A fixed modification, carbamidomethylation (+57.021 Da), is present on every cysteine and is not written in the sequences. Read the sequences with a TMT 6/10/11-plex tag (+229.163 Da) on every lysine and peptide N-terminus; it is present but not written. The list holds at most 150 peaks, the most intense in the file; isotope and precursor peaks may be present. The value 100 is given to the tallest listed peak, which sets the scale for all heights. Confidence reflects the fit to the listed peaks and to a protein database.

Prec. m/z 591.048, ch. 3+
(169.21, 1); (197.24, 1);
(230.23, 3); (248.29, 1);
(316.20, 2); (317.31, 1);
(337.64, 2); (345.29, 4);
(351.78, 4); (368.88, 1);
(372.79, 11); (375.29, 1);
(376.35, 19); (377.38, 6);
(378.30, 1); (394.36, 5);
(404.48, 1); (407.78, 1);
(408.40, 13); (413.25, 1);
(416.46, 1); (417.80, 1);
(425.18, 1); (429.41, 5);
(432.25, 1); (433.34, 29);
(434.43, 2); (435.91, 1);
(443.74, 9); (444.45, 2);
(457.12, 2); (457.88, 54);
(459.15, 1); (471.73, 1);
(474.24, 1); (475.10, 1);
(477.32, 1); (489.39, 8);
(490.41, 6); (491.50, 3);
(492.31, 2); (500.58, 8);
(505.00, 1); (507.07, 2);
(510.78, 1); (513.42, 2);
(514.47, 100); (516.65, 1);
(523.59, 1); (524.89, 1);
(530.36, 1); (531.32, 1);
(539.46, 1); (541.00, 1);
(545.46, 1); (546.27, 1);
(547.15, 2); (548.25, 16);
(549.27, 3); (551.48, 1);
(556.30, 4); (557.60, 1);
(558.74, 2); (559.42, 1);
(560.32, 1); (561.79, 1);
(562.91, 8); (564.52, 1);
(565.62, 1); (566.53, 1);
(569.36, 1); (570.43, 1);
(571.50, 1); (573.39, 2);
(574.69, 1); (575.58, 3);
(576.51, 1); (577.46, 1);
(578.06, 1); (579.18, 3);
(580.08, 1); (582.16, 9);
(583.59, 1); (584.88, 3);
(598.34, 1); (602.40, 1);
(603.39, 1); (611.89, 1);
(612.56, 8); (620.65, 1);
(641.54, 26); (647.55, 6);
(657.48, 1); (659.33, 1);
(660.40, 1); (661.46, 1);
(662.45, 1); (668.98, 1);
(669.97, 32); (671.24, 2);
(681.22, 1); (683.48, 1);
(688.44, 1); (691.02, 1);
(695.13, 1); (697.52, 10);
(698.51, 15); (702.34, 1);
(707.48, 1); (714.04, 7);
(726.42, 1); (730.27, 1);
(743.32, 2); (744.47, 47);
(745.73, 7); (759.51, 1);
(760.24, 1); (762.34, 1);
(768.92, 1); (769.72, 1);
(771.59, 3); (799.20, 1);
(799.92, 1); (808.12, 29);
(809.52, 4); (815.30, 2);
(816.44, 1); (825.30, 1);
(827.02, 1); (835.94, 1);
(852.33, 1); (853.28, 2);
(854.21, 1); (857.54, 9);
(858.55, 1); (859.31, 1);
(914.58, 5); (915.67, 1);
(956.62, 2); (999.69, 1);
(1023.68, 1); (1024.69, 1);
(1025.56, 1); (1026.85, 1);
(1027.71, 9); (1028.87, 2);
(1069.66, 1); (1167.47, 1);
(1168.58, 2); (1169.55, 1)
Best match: DKIVLPVDGK (prob. 99%)
Modifications: only the fixed ones
Molecular formula: C73[13C]12H146N15[15N]3O21
Explained intensity: 63%
Bonds covered: 9 of 9
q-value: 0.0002
Taxon: Paratrimastix pyriformis
Annotated peaks:
  376.35 y1+
  433.34 y2+
  548.25 y3+
  647.55 y4+
  744.47 y5+
  372.79 y5++
  857.54 y6+
  429.41 y6++
  714.04 y9++
  345.29 b1+
  351.78 b2++
  408.40 b3++
  914.58 b4+
  457.88 b4++
  1027.71 b5+
  514.47 b5++
  562.91 b6++
  612.56 b7++
  669.97 b8++
  698.51 b9++
  377.38 y1+ M+1
  434.43 y2+ M+1
  549.27 y3+ M+1
  858.55 y6+ M+1
  915.67 b4+ M+1
  1028.87 b5+ M+1

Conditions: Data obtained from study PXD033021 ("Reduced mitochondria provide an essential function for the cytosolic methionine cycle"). The biological source of the sample is Paratrimastix pyriformis. Sample details: material: cells; tmt channels: differential centrifugation subcellular fractions (LOPIT). The protease used was trypsin. Peptides were fragmented with CID and the spectra were recorded on Orbitrap Fusion. Low-resolution MS/MS; allow 0.5 m/z on fragment masses.